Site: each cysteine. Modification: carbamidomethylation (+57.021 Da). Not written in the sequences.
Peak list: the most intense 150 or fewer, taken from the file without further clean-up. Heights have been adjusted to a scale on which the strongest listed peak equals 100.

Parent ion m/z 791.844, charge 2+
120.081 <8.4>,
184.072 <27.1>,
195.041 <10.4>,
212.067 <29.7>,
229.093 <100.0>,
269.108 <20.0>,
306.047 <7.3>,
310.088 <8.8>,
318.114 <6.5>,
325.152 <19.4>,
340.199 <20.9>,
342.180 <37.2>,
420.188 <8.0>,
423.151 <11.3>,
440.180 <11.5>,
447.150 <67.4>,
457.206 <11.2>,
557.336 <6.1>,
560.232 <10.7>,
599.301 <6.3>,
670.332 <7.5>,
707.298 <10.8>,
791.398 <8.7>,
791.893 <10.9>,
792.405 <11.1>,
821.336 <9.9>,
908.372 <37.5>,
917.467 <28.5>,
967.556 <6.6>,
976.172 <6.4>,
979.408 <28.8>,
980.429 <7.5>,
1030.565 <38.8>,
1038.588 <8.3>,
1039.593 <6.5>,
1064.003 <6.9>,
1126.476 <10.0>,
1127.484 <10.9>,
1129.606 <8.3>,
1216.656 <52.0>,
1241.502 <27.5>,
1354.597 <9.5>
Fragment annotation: {"310.088": "y2", "447.150": "y3", "560.232": "y4", "707.298": "y5", "821.336": "y6", "908.372": "y7", "979.408": "y8", "1126.476": "y9", "1241.502": "y10", "1354.597": "y11", "229.093": "b2", "342.180": "b3", "457.206": "b4", "212.067": "b2-17", "325.152": "b3-17", "440.180": "b4-17", "269.108": "internal HM", "420.188": "internal FASN", "120.081": "imm(F)", "1127.484": "y9 isotope"}
Peptide: NNLDFASNFLHMC (prob. 99%)
Elemental formula: C68H99N19O21S2; Calculated monoisotopic mass: 1581.6704 Da; Explained intensity: 61%; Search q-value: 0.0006; Precursor neutral mass: 1581.673 Da

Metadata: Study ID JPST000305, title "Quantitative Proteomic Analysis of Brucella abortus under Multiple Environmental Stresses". Biological source: Brucella abortus. Recorded for this sample: strain: 104-M; material: cells. Proteolysis: trypsin. Run on Q Exactive.